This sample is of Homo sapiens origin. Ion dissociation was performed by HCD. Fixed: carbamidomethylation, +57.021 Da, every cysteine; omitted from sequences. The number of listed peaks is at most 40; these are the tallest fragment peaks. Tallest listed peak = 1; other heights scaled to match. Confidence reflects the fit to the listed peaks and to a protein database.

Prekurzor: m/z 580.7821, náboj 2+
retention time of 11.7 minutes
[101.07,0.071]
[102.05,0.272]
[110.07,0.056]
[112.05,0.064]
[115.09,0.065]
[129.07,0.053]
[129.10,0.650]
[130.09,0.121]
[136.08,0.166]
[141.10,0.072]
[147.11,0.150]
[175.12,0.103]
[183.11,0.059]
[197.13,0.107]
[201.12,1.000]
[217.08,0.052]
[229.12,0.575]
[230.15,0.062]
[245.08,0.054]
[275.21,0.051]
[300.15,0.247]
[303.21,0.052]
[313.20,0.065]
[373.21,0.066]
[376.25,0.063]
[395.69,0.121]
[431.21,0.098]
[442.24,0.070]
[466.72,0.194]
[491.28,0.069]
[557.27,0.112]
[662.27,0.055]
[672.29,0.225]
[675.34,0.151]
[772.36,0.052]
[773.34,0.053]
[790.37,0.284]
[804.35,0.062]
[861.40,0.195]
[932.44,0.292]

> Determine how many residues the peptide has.
It contains 10 residues.

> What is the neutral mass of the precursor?
Multiplying (m/z − 1.00728) by 2 gives a neutral mass of 1159.550 Da.

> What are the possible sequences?
* DIAAN(+0.98)EENRK (prob. 90%)
* DIAANEEN(+0.98)RK (prob. 5%)
The doubt is over which residue is modified.

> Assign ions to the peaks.
102.05: imm(E) | 129.10: y1-H2O | 130.09: y1-NH3 | 147.11: y1 | 201.12: a2 | 217.08: N(+0.98)E-CO internal | 229.12: b2 | 245.08: N(+0.98)E internal | 300.15: b3 | 303.21: y2 | 395.69: y6++ | 431.21: y7++ | 466.72: y8++ | 675.34: y5 | 772.36: y6-H2O | 773.34: y6-NH3 | 790.37: y6 | 861.40: y7 | 932.44: y8

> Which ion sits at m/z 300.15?
m/z 300.15 represents b3, namely the first 3 residues (DIA), charge 1+.

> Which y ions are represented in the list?
y1, y2, y5, y6, y7 and y8.

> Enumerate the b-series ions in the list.
b2 and b3.